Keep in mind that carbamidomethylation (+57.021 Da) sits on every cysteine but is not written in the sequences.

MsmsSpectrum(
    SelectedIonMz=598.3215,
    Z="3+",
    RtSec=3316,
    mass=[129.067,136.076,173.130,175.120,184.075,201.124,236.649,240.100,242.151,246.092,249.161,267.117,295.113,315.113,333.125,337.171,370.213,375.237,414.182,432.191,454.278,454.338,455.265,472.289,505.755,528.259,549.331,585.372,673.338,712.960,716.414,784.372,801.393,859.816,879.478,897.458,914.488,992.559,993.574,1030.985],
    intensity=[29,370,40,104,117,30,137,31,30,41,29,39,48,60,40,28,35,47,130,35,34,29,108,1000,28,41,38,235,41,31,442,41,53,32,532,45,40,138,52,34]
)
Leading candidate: MNSVIQQLYMIPSIR
Conf.: confident, 99%
Mods: none; Formula: C79H133N21O22S2; Theoretical neutral mass: 1791.9375 Da; Precursor mass error: +2.9 ppm; Bond coverage: 11 of 14; Order not fixed by the main ion series: M1-N2, I5-Q6, S13-I14
Ion assignments:
m/z 136.076: immonium Y
m/z 173.130: int. SI-28
m/z 175.120: y1
m/z 201.124: int. SI
m/z 236.649: y4^2
m/z 242.151: int. IQ
m/z 246.092: b2
m/z 267.117: int. YM-28
m/z 295.113: int. YM
m/z 315.113: b3-18
m/z 333.125: b3
m/z 375.237: y3
m/z 414.182: b4-18
m/z 432.191: b4
m/z 454.278: y4-18
m/z 455.265: y4-17
m/z 472.289: y4
m/z 585.372: y5
m/z 673.338: b6
m/z 716.414: y6
m/z 784.372: b7-17
m/z 801.393: b7
m/z 879.478: y7
m/z 897.458: b8-17
m/z 914.488: b8
m/z 992.559: y8

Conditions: Organism(s): Homo sapiens. Spectra were acquired by HCD fragmentation.